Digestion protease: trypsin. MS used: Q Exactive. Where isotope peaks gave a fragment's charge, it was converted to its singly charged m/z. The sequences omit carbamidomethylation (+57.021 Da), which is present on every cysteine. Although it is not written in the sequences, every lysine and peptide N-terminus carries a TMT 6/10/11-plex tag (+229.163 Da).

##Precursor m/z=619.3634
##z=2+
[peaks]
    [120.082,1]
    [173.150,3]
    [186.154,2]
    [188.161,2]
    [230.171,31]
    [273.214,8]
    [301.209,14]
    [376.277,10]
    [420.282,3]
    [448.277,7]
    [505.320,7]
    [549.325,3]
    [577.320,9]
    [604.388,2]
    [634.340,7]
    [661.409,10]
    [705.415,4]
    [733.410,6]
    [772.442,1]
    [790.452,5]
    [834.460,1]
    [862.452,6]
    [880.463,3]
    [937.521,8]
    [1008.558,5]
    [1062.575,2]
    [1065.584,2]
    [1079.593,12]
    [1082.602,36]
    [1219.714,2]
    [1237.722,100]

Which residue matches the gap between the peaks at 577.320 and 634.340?
Subtraction gives 57.020, which matches the residue mass of glycine (G) (57.021).

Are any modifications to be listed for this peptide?
No, none to report.

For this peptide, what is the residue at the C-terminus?
It is lysine (K).

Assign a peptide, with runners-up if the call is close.
AFEGVEK
Conf.: 0.99

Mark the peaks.
1237.722  parent
230.171  intact tag
301.209  b1
661.409  y4
376.277  y1
577.320  b3
273.214  a1
937.521  y6
634.340  b4
448.277  b2
505.320  y2
733.410  b5
862.452  b6
790.452  y5
705.415  a5
420.282  a2
549.325  a3
604.388  y3
120.082  imm. F
834.460  a6
772.442  y5-H2O

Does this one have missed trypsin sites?
No.

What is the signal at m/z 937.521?
At m/z 937.521: y6, corresponding to the last 6 residues (FEGVEK), charge 1+.